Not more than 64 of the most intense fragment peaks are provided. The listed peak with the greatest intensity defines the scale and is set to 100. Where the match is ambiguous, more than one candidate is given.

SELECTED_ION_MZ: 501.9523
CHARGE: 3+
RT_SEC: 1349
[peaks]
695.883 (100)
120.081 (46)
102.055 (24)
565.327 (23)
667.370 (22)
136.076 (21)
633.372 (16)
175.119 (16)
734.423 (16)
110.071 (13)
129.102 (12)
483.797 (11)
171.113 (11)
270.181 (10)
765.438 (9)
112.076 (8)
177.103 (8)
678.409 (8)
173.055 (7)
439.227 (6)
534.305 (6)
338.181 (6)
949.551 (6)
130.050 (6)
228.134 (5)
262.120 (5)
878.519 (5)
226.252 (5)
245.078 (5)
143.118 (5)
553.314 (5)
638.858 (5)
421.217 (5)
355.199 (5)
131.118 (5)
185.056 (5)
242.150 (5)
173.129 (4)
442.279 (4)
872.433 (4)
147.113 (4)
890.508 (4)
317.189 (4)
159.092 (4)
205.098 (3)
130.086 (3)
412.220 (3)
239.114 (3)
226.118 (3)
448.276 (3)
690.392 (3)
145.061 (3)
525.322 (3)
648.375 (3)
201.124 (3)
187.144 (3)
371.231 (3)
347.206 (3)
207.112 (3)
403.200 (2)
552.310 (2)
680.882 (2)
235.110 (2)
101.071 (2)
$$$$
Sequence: IGGFYALSPRPGLR (99%)
Precursor error: -0.5 ppm
Explained intensity: 59%
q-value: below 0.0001
Stretches of unproven order: L7-R10, P11-L13
Assignments: 695.883 -> y13²⁺, 120.081 -> immonium F, 565.327 -> y10²⁺, 667.370 -> y12²⁺, 136.076 -> immonium Y, 175.119 -> y1, 483.797 -> y9²⁺, 171.113 -> b2, 765.438 -> y7-NH3, 177.103 -> int GF-CO, 678.409 -> y6-NH3, 949.551 -> y9-NH3, 228.134 -> b3, 262.120 -> int GGF, 878.519 -> y8-NH3, 143.118 -> a2, 638.858 -> y11²⁺, 173.129 -> int LS-CO, 442.279 -> y4, 205.098 -> int GF, 448.276 -> y8²⁺, 201.124 -> int LS, 207.112 -> int YA-CO, 235.110 -> int YA

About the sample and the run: Digestion protease: trypsin. What were the spectra measured on? Orbitrap Exploris 480.